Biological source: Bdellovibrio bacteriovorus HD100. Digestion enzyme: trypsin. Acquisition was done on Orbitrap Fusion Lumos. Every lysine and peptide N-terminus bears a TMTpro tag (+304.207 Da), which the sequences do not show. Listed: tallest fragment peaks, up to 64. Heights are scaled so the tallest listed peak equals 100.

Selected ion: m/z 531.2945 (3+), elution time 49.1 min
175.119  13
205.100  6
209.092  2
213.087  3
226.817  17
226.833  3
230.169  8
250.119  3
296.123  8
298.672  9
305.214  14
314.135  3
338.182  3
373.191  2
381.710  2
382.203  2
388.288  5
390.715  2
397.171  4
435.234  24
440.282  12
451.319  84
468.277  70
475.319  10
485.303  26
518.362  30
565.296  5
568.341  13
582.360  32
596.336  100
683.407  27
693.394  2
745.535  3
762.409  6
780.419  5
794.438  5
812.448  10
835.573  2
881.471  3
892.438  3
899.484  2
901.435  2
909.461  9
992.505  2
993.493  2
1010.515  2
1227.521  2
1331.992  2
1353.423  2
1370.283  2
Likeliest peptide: YQPSETMK
Posterior probability: 0.99
Molecular formula: C58[13C]14H116N12[15N]4O21S; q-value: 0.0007; From protein: Peptidoglycan glycosyltransferase RodA (rodA, Q6MKD8); Location: 115-122; Protein's organism: Bdellovibrio bacteriovorus; Measured neutral mass: 1590.862 Da
Peak assignments: 296.123 is internal PSE-H2O | 305.214 is intact tag | 314.135 is internal PSE | 440.282 is a1 | 451.319 is y1 | 468.277 is b1 | 568.341 is a2 | 582.360 is y2 | 596.336 is b2 | 683.407 is y3 | 693.394 is b3 | 762.409 is b4-H2O | 780.419 is b4 | 794.438 is y4-H2O | 812.448 is y4 | 881.471 is y5-H2O | 892.438 is b5-NH3 | 899.484 is y5 | 909.461 is b5 | 992.505 is b6-H2O | 993.493 is b6-NH3 | 1010.515 is b6